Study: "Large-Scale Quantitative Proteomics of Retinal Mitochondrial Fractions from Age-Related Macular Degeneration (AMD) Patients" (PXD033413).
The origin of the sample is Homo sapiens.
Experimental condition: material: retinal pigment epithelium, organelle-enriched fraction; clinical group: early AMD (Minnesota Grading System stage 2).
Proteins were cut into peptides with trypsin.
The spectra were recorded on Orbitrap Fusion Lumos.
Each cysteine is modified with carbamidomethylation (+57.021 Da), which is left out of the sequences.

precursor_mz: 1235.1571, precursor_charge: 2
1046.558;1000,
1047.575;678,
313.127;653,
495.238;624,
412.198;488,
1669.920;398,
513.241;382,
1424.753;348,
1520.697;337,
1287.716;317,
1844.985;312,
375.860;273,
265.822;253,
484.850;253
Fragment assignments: 313.127 [b2]; 412.198 [b3]; 495.238 [b4-H2O]; 513.241 [b4]; 1046.558 [y11]; 1287.716 [y13]; 1669.920 [y17]
Candidate peptides: {"[Formyl]-HFVTISSPLATQIPQAVGAAYAAK": "40%"}